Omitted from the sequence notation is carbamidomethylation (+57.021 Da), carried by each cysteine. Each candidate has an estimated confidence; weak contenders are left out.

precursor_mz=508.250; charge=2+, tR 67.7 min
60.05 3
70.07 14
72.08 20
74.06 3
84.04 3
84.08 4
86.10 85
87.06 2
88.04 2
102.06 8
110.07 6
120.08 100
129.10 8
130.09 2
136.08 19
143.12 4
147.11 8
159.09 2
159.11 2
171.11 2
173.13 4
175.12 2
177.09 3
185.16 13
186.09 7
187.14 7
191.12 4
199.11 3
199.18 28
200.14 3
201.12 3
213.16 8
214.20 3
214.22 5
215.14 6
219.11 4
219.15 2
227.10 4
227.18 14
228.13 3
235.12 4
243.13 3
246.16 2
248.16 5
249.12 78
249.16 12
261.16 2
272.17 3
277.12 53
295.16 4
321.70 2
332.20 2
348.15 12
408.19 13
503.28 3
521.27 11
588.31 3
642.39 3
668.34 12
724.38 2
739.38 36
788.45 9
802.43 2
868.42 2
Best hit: FEAFLCTK
Match confidence: very high
Elemental formula: C47H70N10O13S | Monoisotopic mass: 1014.4845 Da | Bond coverage: 7 of 7 | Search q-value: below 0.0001 | Protein: Lysine--tRNA ligase (CNAG_04179, J9VU49) | Organism: Cryptococcus neoformans | Precursor neutral mass: 1014.485 Da | Residues whose order the peaks leave open: none
Peak annotations: y(1) +K = 147.11, y(2) +T = 248.16, y(3) +C = 408.19, y(4) +L = 521.27, y(5) +F = 668.34, y(6) +A = 739.38, y(7) +E = 868.42, b(2) +FE = 277.12, b(3) +A = 348.15, y(1)-H2O = 129.10, y(1)-NH3 = 130.09, a(2) = 249.12, AF-CO internal = 191.12, AF internal = 219.11, FL internal = 261.16, AFL internal = 332.20, immonium T = 74.06, immonium E-H2O = 84.04, immonium K-NH3 = 84.08, immonium L/I = 86.10, immonium E = 102.06, immonium F = 120.08

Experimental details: Source species: Cryptococcus neoformans VNI. Conditions of this sample: strain: clinical isolate 2807 (VNI); material: cytoplasmic protein extract of yeast cells; medium: minimal medium. The proteins were cleaved with trypsin. The mass spectrometer was Q Exactive HF.